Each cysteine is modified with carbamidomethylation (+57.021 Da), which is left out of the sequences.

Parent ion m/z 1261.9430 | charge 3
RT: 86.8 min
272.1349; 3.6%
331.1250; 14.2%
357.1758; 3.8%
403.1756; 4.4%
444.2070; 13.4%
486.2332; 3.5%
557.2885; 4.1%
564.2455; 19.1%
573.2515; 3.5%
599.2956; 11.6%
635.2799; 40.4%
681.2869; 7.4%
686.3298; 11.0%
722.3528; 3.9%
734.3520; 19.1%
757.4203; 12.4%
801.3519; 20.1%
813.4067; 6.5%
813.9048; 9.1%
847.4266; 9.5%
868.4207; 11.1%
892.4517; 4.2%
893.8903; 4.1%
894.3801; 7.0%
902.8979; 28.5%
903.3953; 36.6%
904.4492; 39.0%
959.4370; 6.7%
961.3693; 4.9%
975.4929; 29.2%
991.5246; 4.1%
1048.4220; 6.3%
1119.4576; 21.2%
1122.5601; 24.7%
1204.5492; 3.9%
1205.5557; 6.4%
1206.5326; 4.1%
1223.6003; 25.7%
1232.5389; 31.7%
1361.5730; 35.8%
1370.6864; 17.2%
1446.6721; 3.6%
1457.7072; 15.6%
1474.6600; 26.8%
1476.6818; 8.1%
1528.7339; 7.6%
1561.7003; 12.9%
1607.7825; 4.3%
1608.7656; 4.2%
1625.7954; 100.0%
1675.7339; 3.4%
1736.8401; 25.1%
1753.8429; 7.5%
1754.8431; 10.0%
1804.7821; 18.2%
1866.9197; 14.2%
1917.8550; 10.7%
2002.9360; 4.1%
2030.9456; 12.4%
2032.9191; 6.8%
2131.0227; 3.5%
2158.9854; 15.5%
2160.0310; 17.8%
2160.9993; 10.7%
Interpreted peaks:
  564.2455 y4
  635.2799 y5
  734.3520 y6
  847.4266 y7
  904.4492 y8
  975.4929 y9
  1122.5601 y10
  1223.6003 y11
  1370.6864 y12
  1457.7072 y13
  1528.7339 y14
  1625.7954 y15
  813.4067 y15^2+
  1753.8429 y16
  1866.9197 y17
  272.1349 b2
  403.1756 b3
  599.2956 b5
  686.3298 b6
  801.3519 b7
  961.3693 b8
  1048.4220 b9
  1119.4576 b10
  1232.5389 b11
  1361.5730 b12
  681.2869 b12^2+
  1474.6600 b13
  1561.7003 b14
  1675.7339 b15
  1804.7821 b16
  902.8979 b16^2+
  1917.8550 b17
  959.4370 b17^2+
  2030.9456 b18
  2158.9854 b19
  1754.8431 b32^2+
  1607.7825 y15-H2O
  1608.7656 y15-NH3
  1736.8401 y16-NH3
  868.4207 y16-H2O^2+
  893.8903 b16-H2O^2+
  894.3801 b16-NH3^2+
  1204.5492 a11
  1446.6721 a13
  2131.0227 a19
  331.1250 int SNE
  357.1758 int NEI
  444.2070 int ELSN
  813.9048 y15^2+ isotope
  903.3953 b16^2+ isotope
Assignment: DRMPVSDCSALELSNEIIQPASFTFAGLVACQEK (almost certain, 99%)
Elemental formula: C162H259N43O55S3
Calculated monoisotopic mass: 3782.7954 Da
Share of listed intensity explained: 90%
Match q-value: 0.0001
Protein: Sushi, von Willebrand factor type A, EGF and pentraxin domain-containing protein 1 (DPMN_082738, A0A9D3Y9T2)
Position in protein: 778-811
Taxon: Dreissena polymorpha

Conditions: This one is from Dreissena polymorpha. Proteolysis: trypsin. Measured on Q Exactive HF.